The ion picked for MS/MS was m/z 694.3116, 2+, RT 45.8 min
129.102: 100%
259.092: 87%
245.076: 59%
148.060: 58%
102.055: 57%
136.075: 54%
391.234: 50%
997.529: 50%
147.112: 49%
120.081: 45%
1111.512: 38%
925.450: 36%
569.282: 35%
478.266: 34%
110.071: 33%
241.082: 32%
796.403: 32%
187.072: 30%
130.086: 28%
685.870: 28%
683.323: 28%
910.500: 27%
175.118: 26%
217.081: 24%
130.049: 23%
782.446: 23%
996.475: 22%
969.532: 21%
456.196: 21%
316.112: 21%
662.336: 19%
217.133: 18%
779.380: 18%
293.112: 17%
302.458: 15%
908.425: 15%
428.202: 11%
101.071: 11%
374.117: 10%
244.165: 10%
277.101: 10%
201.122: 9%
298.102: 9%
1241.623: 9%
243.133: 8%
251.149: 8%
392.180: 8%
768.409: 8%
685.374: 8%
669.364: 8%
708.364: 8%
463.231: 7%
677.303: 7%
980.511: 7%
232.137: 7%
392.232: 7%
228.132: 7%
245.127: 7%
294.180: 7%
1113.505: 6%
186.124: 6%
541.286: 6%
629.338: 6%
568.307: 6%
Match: FGNHINLEADEE (prob. 99%)
Formula: C59H86N16O23 | Monoisotopic mass: 1386.6052 Da | Mass error: +2.5 ppm | Matched intensity: 42% | Backbone bonds with an ion: 8 of 11 | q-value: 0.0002 | Protein: Prefoldin subunit 4 (100113653, A0A7M7G210) | Observed mass: 1386.609 Da | Residues whose order the peaks leave open: F1-H4
Ions assigned:
102.055 → immonium E
110.071 → immonium H
120.081 → immonium F
130.049 → y1-18
148.060 → y1
259.092 → y2-18
277.101 → y2
298.102 → int(EAD-18)
316.112 → int(EAD)
374.117 → y3-18
428.202 → a4
456.196 → b4
463.231 → b8^2+
541.286 → a5
569.282 → b5
683.323 → b6
768.409 → a7
779.380 → b7-17
796.403 → b7
908.425 → b8-17
925.450 → b8
996.475 → b9
1111.512 → b10

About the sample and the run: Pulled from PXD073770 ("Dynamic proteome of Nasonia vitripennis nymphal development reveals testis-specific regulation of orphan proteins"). Sample organism: Nasonia vitripennis. Protein cleavage by trypsin. Instrument: Q Exactive HF.